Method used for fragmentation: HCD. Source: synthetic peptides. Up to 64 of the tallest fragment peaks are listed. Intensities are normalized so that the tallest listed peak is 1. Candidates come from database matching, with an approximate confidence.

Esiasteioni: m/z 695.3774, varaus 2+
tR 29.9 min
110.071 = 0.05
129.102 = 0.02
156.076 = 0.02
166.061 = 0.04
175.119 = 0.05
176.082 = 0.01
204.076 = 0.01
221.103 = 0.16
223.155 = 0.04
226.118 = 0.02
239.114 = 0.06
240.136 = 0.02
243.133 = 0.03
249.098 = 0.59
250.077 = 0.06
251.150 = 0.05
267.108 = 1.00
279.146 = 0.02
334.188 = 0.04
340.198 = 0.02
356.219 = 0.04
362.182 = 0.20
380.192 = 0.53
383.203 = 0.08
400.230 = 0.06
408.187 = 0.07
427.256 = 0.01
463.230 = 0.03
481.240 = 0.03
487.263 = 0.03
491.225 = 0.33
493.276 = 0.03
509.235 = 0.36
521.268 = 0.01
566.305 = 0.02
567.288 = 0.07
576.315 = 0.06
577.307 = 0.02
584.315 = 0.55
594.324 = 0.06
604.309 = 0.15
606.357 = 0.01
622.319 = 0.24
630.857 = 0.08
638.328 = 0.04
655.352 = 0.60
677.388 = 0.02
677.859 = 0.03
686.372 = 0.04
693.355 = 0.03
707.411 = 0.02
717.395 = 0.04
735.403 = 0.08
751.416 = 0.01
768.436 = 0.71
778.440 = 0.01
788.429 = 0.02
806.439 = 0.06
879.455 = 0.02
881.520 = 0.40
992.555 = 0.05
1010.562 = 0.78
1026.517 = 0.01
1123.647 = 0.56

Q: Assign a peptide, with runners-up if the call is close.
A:
- EHIEIIAPSPQR: 0.99

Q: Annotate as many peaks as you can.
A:
* 110.071 = Imm-H
* 175.119 = y1
* 223.155 = int. HI-CO
* 226.118 = int. PQ
* 239.114 = a2
* 243.133 = int. IE
* 249.098 = b2-H2O
* 251.150 = int. HI
* 267.108 = b2
* 356.219 = int. IEI
* 362.182 = b3-H2O
* 380.192 = b3
* 383.203 = y3-NH3
* 400.230 = y3
* 427.256 = int. EIIA
* 481.240 = a4
* 487.263 = y4
* 491.225 = b4-H2O
* 493.276 = int. HIEI
* 509.235 = b4
* 566.305 = y5-H2O
* 567.288 = y5-NH3
* 584.315 = y5
* 594.324 = a5
* 604.309 = b5-H2O
* 622.319 = b5
* 630.857 = y11++
* 638.328 = y6-NH3
* 655.352 = y6
* 686.372 = precursor-H2O++
* 707.411 = a6
* 717.395 = b6-H2O
* 735.403 = b6
* 751.416 = y7-NH3
* 768.436 = y7
* 788.429 = b7-H2O
* 806.439 = b7
* 881.520 = y8
* 992.555 = y9-H2O
* 1010.562 = y9
* 1123.647 = y10

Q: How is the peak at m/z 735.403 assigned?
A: At m/z 735.403: b6, corresponding to the first 6 residues (EHIEII), charge 1+.

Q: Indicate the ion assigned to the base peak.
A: m/z 267.108 = b2; the first 2 residues (EH), charge 1+.